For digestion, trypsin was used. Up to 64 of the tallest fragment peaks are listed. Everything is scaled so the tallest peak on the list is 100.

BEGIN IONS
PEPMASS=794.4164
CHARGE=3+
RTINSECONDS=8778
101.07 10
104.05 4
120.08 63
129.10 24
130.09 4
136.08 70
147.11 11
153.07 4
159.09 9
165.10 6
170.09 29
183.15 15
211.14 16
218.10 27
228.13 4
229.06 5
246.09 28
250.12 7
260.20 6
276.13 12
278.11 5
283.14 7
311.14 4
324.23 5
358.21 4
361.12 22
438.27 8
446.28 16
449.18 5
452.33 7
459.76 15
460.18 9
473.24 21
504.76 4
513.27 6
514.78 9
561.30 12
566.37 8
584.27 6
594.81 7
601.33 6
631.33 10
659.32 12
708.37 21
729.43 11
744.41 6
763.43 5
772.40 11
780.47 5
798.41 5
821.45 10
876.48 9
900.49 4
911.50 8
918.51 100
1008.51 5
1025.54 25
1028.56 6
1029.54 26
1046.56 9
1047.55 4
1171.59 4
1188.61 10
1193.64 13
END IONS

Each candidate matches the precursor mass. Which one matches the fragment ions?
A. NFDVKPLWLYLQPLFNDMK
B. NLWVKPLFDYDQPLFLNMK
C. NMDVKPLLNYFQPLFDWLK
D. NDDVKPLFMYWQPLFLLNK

C, sequence NMDVKPLLNYFQPLFDWLK.

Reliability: 99%
Matched peaks: 101.07 Q immonium; 104.05 M immonium; 120.08 F immonium; 129.10 y1-H2O; 130.09 y1-NH3; 136.08 Y immonium; 147.11 y1; 159.09 W immonium; 183.15 PL-CO internal; 211.14 PL internal; 218.10 a2; 228.13 LN internal; 229.06 b2-NH3; 246.09 b2; 250.12 NY-CO internal; 260.20 y2; 276.13 FQ internal; 278.11 NY internal; 283.14 YF-CO internal; 311.14 YF internal; 324.23 PLL internal; 358.21 PLF internal; 361.12 b3; 438.27 PLLN internal; 446.28 y3; 449.18 FDW internal; 452.33 KPLL internal; 459.76 y7^2; 460.18 b4; 473.24 PLFD internal; 504.76 b9-NH3^2; 513.27 b9^2; 514.78 y8-H2O^2; 561.30 y4; 594.81 b10^2; 659.32 PLFDW internal; 708.37 y5; 772.40 PLFDWL internal; 798.41 b7; 821.45 y6; 900.49 y7-H2O; 911.50 b8; 918.51 y7; 1008.51 b9-NH3; 1025.54 b9; 1028.56 y8-H2O; 1029.54 y8-NH3; 1046.56 y8; 1171.59 b10-NH3; 1188.61 b10; 1193.64 y9